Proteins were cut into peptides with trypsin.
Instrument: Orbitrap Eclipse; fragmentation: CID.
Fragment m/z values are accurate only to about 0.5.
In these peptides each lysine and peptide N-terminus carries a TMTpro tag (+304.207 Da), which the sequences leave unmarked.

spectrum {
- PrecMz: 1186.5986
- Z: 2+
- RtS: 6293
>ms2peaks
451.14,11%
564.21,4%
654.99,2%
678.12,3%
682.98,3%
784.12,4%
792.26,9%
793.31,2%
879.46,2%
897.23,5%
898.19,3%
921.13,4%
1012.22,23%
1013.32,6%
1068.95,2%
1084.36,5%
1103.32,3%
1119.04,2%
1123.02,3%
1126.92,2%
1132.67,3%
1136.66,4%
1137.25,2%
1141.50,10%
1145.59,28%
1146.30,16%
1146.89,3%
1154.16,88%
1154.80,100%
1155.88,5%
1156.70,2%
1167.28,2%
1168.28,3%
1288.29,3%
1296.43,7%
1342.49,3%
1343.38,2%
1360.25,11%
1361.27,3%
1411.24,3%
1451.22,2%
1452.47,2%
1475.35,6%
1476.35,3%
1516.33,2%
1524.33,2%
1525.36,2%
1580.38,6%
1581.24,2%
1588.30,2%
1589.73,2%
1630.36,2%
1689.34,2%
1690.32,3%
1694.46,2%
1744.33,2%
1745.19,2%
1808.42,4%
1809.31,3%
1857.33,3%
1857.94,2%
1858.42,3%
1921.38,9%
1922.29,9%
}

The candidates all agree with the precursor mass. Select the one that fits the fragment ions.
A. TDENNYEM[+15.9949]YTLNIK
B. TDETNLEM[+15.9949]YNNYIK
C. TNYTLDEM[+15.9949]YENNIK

C = TNYTLDEM[+15.9949]YENNIK.

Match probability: 99%
Fragment matches:
- 1012.22: b6
- 451.14: y1
- 1360.25: y8
- 1141.50: b7
- 1921.38: b13
- 1922.29: b13 iso1
- 792.26: y4
- 1580.38: b10
- 1013.32: b6 iso1
- 1475.35: y9
- 1084.36: y6
- 897.23: b5
- 784.12: b4
- 564.21: y2
- 1808.42: b12
- 921.13: y5
- 1809.31: b12 iso1
- 1342.49: y8-H2O
- 678.12: y3
- 682.98: b3
- 1288.29: b8
- 1361.27: y8 iso1
- 898.19: b5 iso1
- 1476.35: y9 iso1
- 1451.22: b9
- 1581.24: b10 iso1
- 793.31: y4 iso1
- 1694.46: b11